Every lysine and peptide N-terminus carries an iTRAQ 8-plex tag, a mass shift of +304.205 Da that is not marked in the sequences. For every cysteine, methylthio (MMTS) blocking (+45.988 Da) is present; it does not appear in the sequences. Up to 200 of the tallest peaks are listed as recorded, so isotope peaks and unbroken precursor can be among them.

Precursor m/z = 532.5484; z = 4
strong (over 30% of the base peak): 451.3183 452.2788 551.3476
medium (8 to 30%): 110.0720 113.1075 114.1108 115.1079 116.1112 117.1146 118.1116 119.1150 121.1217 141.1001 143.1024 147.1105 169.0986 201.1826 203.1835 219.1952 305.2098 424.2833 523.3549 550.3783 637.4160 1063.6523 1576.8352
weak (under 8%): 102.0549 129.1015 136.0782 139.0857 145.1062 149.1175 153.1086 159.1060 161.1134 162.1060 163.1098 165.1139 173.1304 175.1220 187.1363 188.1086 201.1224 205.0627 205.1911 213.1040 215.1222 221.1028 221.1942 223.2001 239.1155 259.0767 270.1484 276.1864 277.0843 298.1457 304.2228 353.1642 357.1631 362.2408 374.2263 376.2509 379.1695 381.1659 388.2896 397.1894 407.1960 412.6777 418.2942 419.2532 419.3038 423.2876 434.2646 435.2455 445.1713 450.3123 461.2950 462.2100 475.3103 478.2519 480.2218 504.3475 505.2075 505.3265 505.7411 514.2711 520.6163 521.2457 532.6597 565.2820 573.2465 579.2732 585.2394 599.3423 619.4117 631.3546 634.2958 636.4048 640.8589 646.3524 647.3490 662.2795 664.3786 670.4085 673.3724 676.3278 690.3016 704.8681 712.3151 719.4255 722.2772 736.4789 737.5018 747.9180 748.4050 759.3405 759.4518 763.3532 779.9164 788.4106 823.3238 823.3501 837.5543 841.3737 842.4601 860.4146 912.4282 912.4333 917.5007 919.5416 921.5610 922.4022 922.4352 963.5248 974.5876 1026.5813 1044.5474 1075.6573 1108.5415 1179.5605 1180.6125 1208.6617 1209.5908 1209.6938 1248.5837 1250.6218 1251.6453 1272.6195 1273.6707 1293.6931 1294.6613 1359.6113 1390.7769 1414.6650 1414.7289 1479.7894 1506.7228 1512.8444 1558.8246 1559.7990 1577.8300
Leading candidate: FVPAEM(ox)GTHTVSVK (0.99)
Formula: C81[13C]14H155N23[15N]2O27S | Theoretical neutral mass: 2126.1655 Da | Share of listed intensity explained: 58% | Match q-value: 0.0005 | Order not fixed by the main ion series: E5-G7, H9-T10
Identified fragments: 102.0549 E immonium; 110.0720 H immonium; 113.1075 tag reporter; 114.1108 tag reporter; 115.1079 tag reporter; 116.1112 tag reporter; 117.1146 tag reporter; 118.1116 tag reporter; 119.1150 tag reporter; 121.1217 tag reporter; 201.1224 int(TV); 205.0627 int(M(ox)G); 277.0843 int(EM(ox)); 305.2098 tag ion; 424.2833 a1; 445.1713 int(PAEM(ox)); 451.3183 y1; 452.2788 b1; 523.3549 a2; 550.3783 y2; 551.3476 b2; 619.4117 y3-H2O; 631.3546 y9-H2O(2+); 637.4160 y3; 704.8681 y10(2+); 719.4255 b4; 736.4789 y4; 779.9164 y12-H2O(2+); 974.5876 y6; 1075.6573 y7; 1272.6195 b9-H2O; 1479.7894 y11; 1558.8246 y12-H2O; 1559.7990 b12-H2O; 1576.8352 y12; 1577.8300 y12 iso1

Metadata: The origin of the sample is Homo sapiens. Cell lysate proteins digested and fractionated (apparently cation exchange, CEX fractions); 85 min LC gradient on a TripleTOF 5600. Sample details: strain: Calu-3; material: cells. The protein sample was treated with trypsin for digestion. The mass spectrometer was TripleTOF 5600.